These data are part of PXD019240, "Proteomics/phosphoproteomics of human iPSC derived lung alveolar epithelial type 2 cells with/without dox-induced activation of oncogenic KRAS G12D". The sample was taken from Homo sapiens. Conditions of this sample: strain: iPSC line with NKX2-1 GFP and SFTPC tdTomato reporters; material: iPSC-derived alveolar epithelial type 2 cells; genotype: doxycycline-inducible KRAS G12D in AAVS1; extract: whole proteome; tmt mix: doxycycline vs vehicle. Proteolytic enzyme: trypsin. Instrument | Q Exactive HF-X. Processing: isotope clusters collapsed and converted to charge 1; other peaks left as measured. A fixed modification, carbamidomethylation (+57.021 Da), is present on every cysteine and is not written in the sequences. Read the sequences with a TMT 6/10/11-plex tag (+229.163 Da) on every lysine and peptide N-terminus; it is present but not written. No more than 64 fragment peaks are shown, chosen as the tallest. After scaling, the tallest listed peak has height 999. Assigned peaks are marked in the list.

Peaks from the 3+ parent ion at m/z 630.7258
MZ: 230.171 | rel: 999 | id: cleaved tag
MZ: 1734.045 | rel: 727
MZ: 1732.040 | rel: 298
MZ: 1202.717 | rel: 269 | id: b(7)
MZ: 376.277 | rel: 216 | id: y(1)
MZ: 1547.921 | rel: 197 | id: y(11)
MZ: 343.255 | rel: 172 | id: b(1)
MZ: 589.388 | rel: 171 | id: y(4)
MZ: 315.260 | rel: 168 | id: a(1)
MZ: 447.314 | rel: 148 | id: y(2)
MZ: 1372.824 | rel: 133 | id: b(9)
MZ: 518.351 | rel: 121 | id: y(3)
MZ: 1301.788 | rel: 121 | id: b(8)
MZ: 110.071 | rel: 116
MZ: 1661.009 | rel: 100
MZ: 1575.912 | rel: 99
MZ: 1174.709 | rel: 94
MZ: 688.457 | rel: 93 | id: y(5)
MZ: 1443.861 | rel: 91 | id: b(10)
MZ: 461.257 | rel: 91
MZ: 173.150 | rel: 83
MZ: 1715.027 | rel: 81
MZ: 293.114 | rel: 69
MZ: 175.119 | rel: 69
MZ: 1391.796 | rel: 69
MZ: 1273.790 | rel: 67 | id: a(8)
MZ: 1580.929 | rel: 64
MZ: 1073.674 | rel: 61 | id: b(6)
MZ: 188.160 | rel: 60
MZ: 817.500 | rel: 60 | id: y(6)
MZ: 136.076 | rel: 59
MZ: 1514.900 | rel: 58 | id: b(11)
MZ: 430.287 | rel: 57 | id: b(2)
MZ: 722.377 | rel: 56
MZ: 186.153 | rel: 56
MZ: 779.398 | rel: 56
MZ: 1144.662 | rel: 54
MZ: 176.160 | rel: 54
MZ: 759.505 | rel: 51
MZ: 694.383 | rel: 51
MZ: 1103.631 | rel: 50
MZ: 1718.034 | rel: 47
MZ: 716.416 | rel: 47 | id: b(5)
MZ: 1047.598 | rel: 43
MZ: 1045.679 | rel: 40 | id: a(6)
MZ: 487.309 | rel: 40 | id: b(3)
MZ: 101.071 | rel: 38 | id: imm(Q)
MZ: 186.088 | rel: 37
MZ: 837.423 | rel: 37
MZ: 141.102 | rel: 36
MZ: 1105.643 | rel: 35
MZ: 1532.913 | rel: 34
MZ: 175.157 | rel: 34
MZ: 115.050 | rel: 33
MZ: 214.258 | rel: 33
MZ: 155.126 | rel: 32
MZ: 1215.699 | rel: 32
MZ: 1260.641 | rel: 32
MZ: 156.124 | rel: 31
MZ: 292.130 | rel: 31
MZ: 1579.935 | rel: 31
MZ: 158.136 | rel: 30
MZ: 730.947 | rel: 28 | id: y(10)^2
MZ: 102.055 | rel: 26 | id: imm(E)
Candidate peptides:
#1 ISGTQKEVAAAK | confident, 99%
Calculated mass: 1889.1554 Da; Matched intensity: 52%; Protein's organism: Homo sapiens; Precursor neutral mass: 1889.156 Da